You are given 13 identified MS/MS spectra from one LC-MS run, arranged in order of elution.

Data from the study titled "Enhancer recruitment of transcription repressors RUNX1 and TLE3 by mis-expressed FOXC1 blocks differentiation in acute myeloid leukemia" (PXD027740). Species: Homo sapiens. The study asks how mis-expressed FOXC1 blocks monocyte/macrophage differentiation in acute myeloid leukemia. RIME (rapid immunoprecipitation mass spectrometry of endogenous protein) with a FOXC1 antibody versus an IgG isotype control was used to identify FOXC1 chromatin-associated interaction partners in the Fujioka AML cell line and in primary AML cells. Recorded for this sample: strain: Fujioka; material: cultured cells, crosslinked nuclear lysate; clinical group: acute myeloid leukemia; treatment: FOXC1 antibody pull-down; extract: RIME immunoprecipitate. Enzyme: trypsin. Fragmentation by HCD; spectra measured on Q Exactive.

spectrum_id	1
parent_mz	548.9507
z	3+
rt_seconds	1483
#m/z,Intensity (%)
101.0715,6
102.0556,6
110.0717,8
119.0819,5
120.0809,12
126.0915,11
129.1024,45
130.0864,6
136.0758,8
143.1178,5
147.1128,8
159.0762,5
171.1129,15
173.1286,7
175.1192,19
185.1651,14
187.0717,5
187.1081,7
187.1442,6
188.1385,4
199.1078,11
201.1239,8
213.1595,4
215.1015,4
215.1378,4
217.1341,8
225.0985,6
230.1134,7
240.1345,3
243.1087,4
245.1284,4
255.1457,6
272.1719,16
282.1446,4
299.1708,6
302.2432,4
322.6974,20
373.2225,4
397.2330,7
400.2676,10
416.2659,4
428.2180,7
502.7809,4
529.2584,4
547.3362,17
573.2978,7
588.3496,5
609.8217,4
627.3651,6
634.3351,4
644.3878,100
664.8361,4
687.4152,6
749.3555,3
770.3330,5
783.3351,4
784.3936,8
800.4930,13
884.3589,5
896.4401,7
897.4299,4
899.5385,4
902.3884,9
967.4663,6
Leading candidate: QGIETHLFRAETSR
Posterior probability: 85%
Not ruled out: something else (15%)
Assignments:
  175.1192 y1
  120.0809 immonium F
  110.0717 immonium H
  428.2180 b4
  101.0715 a1
  299.1708 b3
  102.0556 immonium E
  664.8361 y11-H2O++
  529.2584 b5
  245.1284 y2-NH3
  282.1446 y5++

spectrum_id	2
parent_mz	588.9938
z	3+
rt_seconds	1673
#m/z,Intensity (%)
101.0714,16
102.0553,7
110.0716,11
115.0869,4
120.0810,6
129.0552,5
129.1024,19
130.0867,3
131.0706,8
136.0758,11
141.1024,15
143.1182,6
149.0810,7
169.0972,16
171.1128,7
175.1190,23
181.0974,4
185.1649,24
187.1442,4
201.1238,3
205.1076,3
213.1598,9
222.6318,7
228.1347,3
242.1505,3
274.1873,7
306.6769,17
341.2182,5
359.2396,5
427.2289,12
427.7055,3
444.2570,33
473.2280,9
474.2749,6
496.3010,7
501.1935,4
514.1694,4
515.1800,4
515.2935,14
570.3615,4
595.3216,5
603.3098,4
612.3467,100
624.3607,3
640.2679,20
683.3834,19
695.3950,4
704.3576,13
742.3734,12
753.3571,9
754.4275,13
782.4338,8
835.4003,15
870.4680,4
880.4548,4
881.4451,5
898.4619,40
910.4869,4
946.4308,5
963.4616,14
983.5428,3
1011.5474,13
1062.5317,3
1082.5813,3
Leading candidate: KINQEEVGLAAPAPTAR
Posterior probability: 99%
Not ruled out: none found
Assignments:
  612.3467 y6
  898.4619 b8
  444.2570 y4
  175.1190 y1
  683.3834 y7
  306.6769 y6++
  101.0714 immonium Q
  169.0972 int. AP
  141.1024 int. AP-CO
  515.2935 y5
  754.4275 y8
  1011.5474 b9
  427.2289 y4-NH3
  742.3734 b6
  102.0553 immonium E
  171.1128 int. GL
  222.6318 y4++
  143.1182 int. GL-CO
  341.2182 int. VGLA
  595.3216 b5-H2O
  881.4451 b8-NH3
  870.4680 a8
  501.1935 int. NQEE
  880.4548 b8-H2O
  228.1347 int. IN
  1082.5813 b10
  242.1505 int. GLA

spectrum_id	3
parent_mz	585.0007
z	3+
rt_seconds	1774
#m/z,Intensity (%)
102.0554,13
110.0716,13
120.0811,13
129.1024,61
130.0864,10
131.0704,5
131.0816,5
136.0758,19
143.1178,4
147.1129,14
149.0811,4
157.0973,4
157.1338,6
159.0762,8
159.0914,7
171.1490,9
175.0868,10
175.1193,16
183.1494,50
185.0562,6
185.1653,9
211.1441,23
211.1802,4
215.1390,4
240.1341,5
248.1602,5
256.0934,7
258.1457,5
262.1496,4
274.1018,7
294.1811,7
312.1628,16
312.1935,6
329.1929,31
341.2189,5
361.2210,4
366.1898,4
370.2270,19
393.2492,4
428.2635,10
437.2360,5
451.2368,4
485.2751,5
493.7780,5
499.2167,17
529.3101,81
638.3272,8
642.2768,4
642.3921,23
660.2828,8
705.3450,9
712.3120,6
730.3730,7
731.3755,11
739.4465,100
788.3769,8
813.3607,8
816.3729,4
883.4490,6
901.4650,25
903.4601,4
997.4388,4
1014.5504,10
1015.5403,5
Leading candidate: IKKEEDSAIPITVPGR
Posterior probability: 90%
Not ruled out: none found
Assignments:
  739.4465 y7
  529.3101 y5
  183.1494 int. IP-CO
  329.1929 y3
  901.4650 b8
  642.3921 y6
  211.1441 int. IP
  370.2270 y7++
  312.1628 y3-NH3
  175.1193 y1
  102.0554 immonium E
  428.2635 y4
  1014.5504 b9
  159.0762 int. SA
  274.1018 int. DSA
  256.0934 int. DSA-H2O
  294.1811 int. PIT-H2O
  312.1935 int. PIT
  883.4490 b8-H2O
  131.0816 int. SA-CO
  240.1341 int. KE-H2O
  258.1457 int. KE
  451.2368 b8++
  361.2210 y7-H2O++
  215.1390 int. IT

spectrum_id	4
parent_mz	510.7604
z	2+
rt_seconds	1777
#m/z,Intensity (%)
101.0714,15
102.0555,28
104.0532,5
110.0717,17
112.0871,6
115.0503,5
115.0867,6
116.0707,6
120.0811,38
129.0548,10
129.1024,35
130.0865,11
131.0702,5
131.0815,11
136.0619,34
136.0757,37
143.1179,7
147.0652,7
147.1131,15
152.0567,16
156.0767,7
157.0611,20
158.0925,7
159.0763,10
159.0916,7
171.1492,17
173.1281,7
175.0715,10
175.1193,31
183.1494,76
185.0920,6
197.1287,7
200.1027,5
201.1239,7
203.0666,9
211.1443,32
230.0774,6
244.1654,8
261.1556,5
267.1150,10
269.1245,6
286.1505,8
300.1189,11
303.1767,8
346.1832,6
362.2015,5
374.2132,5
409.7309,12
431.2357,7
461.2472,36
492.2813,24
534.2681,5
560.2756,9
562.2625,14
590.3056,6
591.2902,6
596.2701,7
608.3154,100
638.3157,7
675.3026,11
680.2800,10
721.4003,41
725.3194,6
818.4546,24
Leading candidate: SDPLFSAQR
Posterior probability: 99%
Not ruled out: none found
Assignments:
  608.3154 y5
  721.4003 y6
  120.0811 immonium F
  461.2472 y4
  175.1193 y1
  818.4546 y7
  101.0714 immonium Q
  409.7309 y7++
  300.1189 b3
  175.0715 a2
  203.0666 b2
  560.2756 b5
  303.1767 y2
  286.1505 y2-NH3
  158.0925 y1-NH3
  591.2902 y5-NH3
  590.3056 y5-H2O
  112.0871 immonium R-NH3
  374.2132 y3

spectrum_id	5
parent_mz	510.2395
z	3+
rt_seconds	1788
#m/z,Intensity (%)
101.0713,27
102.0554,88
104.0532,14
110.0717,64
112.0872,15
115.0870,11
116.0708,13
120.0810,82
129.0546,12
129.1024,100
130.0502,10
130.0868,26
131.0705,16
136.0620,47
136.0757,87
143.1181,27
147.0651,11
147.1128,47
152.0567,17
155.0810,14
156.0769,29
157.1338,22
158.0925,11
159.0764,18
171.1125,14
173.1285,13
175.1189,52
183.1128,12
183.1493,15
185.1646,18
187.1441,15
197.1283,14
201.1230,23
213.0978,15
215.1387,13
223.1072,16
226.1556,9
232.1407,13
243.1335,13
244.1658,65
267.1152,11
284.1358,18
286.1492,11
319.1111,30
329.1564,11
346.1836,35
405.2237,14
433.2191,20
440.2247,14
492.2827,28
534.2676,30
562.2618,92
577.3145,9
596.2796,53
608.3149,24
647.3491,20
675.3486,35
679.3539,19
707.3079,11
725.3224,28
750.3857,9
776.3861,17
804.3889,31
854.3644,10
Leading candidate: REFELEESYNGR
Posterior probability: 99%
Not ruled out: none found
Assignments:
  562.2618 b4
  102.0554 immonium E
  136.0757 immonium Y
  120.0810 immonium F
  596.2796 y5
  175.1189 y1
  346.1836 y3
  675.3486 b5
  804.3889 b6
  534.2676 a4
  725.3224 y6
  647.3491 a5
  433.2191 b3
  112.0872 immonium R-NH3
  405.2237 a3
  232.1407 y2
  286.1492 b2
  158.0925 y1-NH3
  329.1564 y3-NH3
  707.3079 y6-H2O
  854.3644 y7

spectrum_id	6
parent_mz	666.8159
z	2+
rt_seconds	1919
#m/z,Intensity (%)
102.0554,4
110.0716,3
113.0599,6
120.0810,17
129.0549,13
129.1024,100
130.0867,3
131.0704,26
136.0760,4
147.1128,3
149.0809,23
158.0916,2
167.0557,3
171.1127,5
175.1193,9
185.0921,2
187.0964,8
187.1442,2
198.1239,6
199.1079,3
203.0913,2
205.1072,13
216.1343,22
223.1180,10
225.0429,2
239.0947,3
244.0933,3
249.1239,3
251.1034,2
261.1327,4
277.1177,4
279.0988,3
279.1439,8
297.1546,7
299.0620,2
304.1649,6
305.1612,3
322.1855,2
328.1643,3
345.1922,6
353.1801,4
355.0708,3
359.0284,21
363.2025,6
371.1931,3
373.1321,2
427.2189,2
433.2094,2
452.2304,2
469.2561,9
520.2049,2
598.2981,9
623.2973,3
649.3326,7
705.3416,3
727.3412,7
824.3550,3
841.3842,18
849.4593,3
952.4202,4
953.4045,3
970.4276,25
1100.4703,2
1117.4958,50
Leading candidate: SKFENEEFFR
Posterior probability: 99%
Not ruled out: none found
Assignments:
  1117.4958 y8
  970.4276 y7
  216.1343 b2
  841.3842 y6
  120.0810 immonium F
  175.1193 y1
  598.2981 y4
  469.2561 y3
  727.3412 y5
  198.1239 b2-H2O
  363.2025 b3
  345.1922 b3-H2O
  102.0554 immonium E
  952.4202 y7-H2O
  623.2973 y9++
  199.1079 b2-NH3
  305.1612 y2-NH3
  824.3550 y6-NH3
  953.4045 y7-NH3
  322.1855 y2
  158.0916 y1-NH3
  520.2049 int. FENE
  1100.4703 y8-NH3
  452.2304 y3-NH3

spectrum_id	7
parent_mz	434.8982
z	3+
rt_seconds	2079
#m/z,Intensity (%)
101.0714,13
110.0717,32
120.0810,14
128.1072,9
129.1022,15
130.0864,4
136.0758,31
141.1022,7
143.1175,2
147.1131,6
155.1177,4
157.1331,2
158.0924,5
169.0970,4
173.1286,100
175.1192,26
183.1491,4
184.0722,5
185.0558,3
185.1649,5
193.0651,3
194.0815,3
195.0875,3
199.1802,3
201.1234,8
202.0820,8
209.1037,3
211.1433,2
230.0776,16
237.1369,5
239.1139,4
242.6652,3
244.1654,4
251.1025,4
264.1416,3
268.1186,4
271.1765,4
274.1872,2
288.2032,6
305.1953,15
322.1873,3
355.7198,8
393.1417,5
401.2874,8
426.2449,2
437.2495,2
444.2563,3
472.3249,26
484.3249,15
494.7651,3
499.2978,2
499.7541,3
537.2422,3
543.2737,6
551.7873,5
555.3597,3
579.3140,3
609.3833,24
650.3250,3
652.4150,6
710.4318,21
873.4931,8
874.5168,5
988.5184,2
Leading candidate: TVNDYTHALLR
Posterior probability: 99%
Not ruled out: none found
Assignments:
  173.1286 a2
  110.0717 immonium H
  136.0758 immonium Y
  175.1192 y1
  472.3249 y4
  609.3833 y5
  710.4318 y6
  230.0776 int. ND
  305.1953 y5++
  401.2874 y3
  202.0820 int. ND-CO
  873.4931 y7
  201.1234 b2
  355.7198 y6++
  543.2737 y9-NH3++
  288.2032 y2
  551.7873 y9++
  393.1417 int. NDY
  158.0924 y1-NH3
  239.1139 int. TH
  271.1765 y2-NH3
  322.1873 int. HAL
  494.7651 y8++
  209.1037 int. HA
  988.5184 y8
  437.2495 y7++

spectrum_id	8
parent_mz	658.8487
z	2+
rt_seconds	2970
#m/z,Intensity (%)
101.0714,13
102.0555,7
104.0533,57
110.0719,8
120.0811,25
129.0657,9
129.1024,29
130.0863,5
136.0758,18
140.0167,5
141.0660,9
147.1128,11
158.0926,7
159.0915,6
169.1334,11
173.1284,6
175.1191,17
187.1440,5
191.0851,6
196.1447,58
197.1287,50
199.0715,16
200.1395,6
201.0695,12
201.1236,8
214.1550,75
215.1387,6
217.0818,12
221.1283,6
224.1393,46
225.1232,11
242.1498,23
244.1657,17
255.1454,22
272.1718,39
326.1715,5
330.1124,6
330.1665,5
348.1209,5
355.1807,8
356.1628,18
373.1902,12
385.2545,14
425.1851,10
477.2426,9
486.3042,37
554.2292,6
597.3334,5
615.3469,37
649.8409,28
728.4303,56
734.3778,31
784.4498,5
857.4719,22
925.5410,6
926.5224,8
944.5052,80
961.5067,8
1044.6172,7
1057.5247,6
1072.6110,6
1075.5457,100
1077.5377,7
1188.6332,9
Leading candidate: QLMSELETLPR
Posterior probability: 99%
Not ruled out: none found
Assignments:
  1075.5457 y9
  944.5052 y8
  214.1550 a2
  104.0533 immonium M
  728.4303 y6
  197.1287 int. TL-H2O
  224.1393 b2-H2O
  272.1718 y2
  615.3469 y5
  486.3042 y4
  649.8409 precursor-H2O++
  242.1498 b2
  857.4719 y7
  255.1454 y2-NH3
  356.1628 b3-NH3
  175.1191 y1
  199.0715 int. SE-H2O
  385.2545 y3
  101.0714 a1
  217.0818 int. SE
  373.1902 b3
  225.1232 b2-NH3
  1188.6332 y10
  355.1807 b3-H2O
  102.0555 immonium E
  158.0926 y1-NH3
  215.1387 int. TL
  330.1124 int. MSE-H2O
  187.1440 int. TL-CO
  330.1665 int. SEL
  348.1209 int. MSE
  597.3334 y5-H2O

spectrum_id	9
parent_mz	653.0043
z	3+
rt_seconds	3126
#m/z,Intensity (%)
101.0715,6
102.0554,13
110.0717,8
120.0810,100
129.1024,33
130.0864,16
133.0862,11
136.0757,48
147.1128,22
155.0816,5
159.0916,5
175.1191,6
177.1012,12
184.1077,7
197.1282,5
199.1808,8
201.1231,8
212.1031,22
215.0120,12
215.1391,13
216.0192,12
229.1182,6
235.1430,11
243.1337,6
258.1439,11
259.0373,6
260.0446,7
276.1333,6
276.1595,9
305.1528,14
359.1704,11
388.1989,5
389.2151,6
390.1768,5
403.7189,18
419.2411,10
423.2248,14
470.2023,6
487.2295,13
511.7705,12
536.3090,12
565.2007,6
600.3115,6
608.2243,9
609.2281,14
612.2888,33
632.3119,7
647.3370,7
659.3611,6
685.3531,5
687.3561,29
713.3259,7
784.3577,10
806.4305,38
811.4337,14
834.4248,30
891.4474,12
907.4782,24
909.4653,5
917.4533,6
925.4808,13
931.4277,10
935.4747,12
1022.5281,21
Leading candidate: TKNILM[+15.9949]FTGETEATKEK
Posterior probability: 90%
Not ruled out: none found
Assignments:
  120.0810 immonium F
  806.4305 y7
  129.1024 y1-H2O
  612.2888 y11-NH3++
  687.3561 y6-H2O
  147.1128 y1
  1022.5281 b9
  403.7189 y7++
  130.0864 y1-NH3
  102.0554 immonium E
  935.4747 y8
  511.7705 b9++
  258.1439 y2-H2O
  276.1595 y2
  647.3370 precursor-NH3+++
  917.4533 y8-H2O

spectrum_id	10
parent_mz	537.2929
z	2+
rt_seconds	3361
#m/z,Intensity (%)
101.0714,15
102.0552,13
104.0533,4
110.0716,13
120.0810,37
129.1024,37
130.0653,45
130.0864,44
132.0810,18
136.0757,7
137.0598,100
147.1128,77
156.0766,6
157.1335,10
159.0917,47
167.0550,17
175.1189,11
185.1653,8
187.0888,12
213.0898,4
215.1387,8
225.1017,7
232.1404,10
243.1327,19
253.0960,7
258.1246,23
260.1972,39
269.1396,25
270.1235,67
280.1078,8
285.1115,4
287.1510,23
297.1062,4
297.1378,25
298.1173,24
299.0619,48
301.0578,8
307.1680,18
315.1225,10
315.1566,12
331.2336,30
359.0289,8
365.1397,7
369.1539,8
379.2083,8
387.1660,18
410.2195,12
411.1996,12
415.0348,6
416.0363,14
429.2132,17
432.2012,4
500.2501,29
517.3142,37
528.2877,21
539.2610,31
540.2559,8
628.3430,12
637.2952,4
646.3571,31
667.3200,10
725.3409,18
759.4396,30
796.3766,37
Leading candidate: QWLEWAIK
Posterior probability: 99%
Not ruled out: none found
Assignments:
  147.1128 y1
  159.0917 immonium W
  130.0864 y1-NH3
  260.1972 y2
  129.1024 y1-H2O
  517.3142 y4
  796.3766 b6-H2O
  646.3571 y5
  539.2610 b4-H2O
  759.4396 y6
  331.2336 y3
  500.2501 int. LEWA
  297.1378 b2-H2O
  298.1173 b2-NH3
  287.1510 a2
  258.1246 int. WA
  528.2877 precursor-H2O++
  243.1327 int. LE
  387.1660 int. EWA
  725.3409 b5-H2O
  429.2132 int. WLE
  101.0714 a1
  102.0552 immonium E
  628.3430 y5-H2O
  410.2195 b3-H2O
  411.1996 b3-NH3
  369.1539 int. EWA-H2O
  215.1387 int. LE-CO

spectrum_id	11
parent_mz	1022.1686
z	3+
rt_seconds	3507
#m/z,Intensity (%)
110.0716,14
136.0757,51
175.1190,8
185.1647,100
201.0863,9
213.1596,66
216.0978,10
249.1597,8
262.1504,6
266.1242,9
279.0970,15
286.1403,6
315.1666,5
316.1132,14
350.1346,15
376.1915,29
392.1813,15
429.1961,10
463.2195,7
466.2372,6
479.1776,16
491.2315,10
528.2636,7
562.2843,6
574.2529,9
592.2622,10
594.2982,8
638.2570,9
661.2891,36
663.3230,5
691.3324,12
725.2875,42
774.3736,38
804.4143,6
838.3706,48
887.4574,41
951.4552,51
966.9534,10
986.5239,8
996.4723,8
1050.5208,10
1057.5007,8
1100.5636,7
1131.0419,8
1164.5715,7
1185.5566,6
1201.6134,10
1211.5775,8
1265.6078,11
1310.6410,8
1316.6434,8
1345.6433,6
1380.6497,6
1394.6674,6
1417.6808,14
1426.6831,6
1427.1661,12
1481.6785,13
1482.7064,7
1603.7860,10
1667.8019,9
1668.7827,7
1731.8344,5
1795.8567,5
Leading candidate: VLYDAEISQIHQSVTDTNVILSM[+15.9949]DNSR
Posterior probability: 99%
Not ruled out: none found
Assignments:
  185.1647 a2
  213.1596 b2
  951.4552 y8
  136.0757 immonium Y
  838.3706 y7
  725.2875 y6
  887.4574 y8-CH4SO
  774.3736 y7-CH4SO
  661.2891 y6-CH4SO
  376.1915 y3
  479.1776 int. YDAE
  350.1346 int. YDA
  279.0970 int. YD
  392.1813 int. LYD
  316.1132 int. DAE
  1417.6808 y25-H2O++
  110.0716 immonium H
  1481.6785 y13
  691.3324 b6
  1265.6078 y11
  216.0978 int. SQ
  429.1961 int. DAEI
  1603.7860 y15-CH4SO
  1201.6134 y11-CH4SO
  966.9534 y17++
  1050.5208 y9
  638.2570 y5
  266.1242 int. HQ
  201.0863 int. AE
  1667.8019 y15
  1316.6434 y12-CH4SO
  986.5239 y9-CH4SO
  175.1190 y1
  1131.0419 y20++
  463.2195 int. LYDA
  1100.5636 y10-CH4SO
  1164.5715 y10
  1380.6497 y12
  262.1504 y2
  1426.6831 y25++
  562.2843 b5
  1394.6674 y25-CH4SO++
  466.2372 int. SQIH
  804.4143 b7
  315.1666 int. QSV
  1795.8567 y16

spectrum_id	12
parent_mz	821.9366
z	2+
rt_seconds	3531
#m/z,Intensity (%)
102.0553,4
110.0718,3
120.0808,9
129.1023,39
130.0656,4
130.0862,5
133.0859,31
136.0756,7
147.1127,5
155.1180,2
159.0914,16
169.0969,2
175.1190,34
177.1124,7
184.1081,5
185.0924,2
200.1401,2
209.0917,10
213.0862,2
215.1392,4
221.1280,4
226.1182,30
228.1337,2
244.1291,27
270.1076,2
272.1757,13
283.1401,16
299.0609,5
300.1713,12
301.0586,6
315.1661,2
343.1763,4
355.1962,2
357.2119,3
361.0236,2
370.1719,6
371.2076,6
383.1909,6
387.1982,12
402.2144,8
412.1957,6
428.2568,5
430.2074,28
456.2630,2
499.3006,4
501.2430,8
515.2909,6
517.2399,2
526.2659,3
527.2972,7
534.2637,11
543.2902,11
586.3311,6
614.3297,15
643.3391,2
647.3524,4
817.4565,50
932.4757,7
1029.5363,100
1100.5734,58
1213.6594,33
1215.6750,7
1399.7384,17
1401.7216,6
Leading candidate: DKWLAPDGLIFPDR
Posterior probability: 99%
Not ruled out: none found
Assignments:
  1029.5363 y9
  1100.5734 y10
  817.4565 y7
  175.1190 y1
  1213.6594 y11
  226.1182 b2-H2O
  430.2074 b3
  244.1291 b2
  1399.7384 y12
  159.0914 immonium W
  614.3297 b5
  272.1757 int. WL-CO
  387.1982 y3
  300.1713 int. WL
  534.2637 y4
  543.2902 b4
  120.0808 immonium F
  402.2144 a3
  932.4757 y8
  371.2076 int. WLA
  383.1909 int. PDGL
  586.3311 a5
  412.1957 b3-H2O
  370.1719 y3-NH3
  647.3524 y5
  499.3006 int. KWLA
  526.2659 b4-NH3
  270.1076 int. PDG
  213.0862 int. PD
  169.0969 int. AP
  517.2399 y4-NH3
  185.0924 int. PD-CO

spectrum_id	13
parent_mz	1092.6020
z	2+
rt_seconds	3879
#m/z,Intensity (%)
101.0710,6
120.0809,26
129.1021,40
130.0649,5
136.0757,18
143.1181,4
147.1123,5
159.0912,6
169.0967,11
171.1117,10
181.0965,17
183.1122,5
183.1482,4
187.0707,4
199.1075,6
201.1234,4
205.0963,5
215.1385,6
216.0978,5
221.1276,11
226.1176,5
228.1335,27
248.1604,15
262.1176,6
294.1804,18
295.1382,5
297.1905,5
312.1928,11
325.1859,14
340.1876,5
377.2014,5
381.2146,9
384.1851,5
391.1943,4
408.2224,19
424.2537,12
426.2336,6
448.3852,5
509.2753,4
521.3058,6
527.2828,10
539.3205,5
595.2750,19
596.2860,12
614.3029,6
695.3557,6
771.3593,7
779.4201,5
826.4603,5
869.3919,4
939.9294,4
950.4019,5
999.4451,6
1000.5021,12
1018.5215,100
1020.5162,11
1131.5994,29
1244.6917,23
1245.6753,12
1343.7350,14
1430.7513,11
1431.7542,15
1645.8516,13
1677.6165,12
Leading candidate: LNPTLSQSVILPGGLVSMETK
Posterior probability: 99%
Not ruled out: none found
Assignments:
  1018.5215 y10
  129.1021 y1-H2O
  1131.5994 y11
  228.1335 b2
  1244.6917 y12
  595.2750 y5
  408.2224 b4-H2O
  294.1804 int. PTL-H2O
  181.0965 int. PT-H2O
  248.1604 y2
  325.1859 b3
  424.2537 int. PGGLV
  1000.5021 y10-H2O
  312.1928 int. PTL
  171.1117 int. GL
  527.2828 int. PTLSQ
  199.1075 int. PT
  101.0710 immonium Q
  521.3058 b5-H2O
  426.2336 b4
  215.1385 int. TL
  147.1123 y1
  183.1122 int. LS-H2O
  377.2014 y3
  216.0978 int. SQ
  297.1905 a3
  539.3205 b5
  143.1181 int. GL-CO
  201.1234 int. LS